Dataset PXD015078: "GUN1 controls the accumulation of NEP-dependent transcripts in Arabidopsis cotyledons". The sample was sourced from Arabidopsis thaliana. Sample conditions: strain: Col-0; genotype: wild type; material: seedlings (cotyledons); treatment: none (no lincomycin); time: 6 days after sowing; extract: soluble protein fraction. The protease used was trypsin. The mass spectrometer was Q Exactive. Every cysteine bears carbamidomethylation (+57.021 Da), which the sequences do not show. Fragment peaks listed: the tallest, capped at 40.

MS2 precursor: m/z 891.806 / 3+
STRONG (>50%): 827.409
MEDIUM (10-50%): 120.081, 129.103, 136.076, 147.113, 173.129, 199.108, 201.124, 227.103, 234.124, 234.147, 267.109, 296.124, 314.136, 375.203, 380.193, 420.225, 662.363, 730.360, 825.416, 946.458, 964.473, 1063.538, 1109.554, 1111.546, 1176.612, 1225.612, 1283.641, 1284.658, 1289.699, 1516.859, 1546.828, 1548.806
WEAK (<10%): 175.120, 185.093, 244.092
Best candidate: LSPESLNESGISGIILVHPYFWSK
Assignment confidence: high, 90%
Mods: none
Molecular formula: C125H189N29O36
Share of listed intensity explained: 75%
Residues the ladder does not order: L1-S2, P3-I11, S12-I14, Y20-F21
Labelled peaks:
147.113  y1
234.147  y2
420.225  y3
730.360  y5
827.409  y6
964.473  y7
1063.538  y8
1176.612  y9
1289.699  y10
1546.828  y13
201.124  b2
129.103  y1-H2O
946.458  y7-H2O
1109.554  b11-H2O
173.129  a2
185.093  internal SP
199.108  internal PE-CO
227.103  internal PE
244.092  internal NE
296.124  internal SPE-H2O
314.136  internal SPE
120.081  imm(F)
136.076  imm(Y)